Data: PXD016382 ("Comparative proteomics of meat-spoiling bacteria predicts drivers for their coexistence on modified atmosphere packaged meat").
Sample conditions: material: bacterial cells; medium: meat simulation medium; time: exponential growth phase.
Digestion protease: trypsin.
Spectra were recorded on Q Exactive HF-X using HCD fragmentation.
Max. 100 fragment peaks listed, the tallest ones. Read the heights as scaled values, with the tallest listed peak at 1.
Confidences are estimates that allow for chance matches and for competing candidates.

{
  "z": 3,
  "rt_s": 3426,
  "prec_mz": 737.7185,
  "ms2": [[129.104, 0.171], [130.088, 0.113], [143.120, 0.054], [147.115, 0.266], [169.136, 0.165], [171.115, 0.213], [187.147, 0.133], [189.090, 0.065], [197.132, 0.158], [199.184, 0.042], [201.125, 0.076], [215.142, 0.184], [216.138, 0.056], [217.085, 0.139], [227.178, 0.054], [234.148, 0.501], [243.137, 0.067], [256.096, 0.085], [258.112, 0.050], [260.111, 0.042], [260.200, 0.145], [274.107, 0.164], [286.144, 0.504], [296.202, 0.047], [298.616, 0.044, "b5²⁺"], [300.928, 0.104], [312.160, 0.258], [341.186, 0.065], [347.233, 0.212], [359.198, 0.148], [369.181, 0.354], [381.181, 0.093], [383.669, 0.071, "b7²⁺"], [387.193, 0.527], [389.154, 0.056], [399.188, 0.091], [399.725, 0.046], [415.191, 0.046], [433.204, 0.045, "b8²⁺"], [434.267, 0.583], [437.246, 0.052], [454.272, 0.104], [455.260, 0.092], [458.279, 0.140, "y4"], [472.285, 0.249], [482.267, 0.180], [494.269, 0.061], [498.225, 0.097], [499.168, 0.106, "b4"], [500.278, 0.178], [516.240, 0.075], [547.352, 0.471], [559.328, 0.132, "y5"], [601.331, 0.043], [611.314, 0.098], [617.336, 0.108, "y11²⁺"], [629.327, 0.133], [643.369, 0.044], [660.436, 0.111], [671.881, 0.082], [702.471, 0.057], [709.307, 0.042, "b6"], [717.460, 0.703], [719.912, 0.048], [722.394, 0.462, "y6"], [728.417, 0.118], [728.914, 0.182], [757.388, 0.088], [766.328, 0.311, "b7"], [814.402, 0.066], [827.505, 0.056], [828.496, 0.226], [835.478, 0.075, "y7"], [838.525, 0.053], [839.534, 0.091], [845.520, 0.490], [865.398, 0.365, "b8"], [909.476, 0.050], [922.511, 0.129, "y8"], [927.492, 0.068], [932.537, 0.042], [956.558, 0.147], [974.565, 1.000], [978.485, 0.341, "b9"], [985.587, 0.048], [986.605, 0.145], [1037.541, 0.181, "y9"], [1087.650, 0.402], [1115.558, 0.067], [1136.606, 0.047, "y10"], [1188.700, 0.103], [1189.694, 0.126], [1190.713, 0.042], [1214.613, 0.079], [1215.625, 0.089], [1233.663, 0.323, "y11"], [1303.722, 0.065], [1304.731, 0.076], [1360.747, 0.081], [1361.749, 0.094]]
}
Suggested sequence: HDDMPIGVLPVDSIYTPVSR, probability 99%
Modified residues: none | Monoisotopic mass: 2210.1042 Da | Error: +13.3 ppm | Intensity explained: 18% | Cleavages seen: 13 of 19 | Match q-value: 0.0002 | Stretches of unproven order: H1-M4, P17-R20
Apparently also in the isolation window: LGDTLEQGILSLSK (2+, m/z 737.42): y1 147.115, b2 171.115, y2 234.148, b3 286.144, y3 347.233, b4 387.193, y4 434.267, b5 500.278, y5 547.352, b6 629.327, y6 660.436, y7 717.460, b7 757.388, b8 814.402, y8 845.520, b9 927.492, y9 974.565, y10 1087.650, y11 1188.700, y12 1303.722, y13 1360.747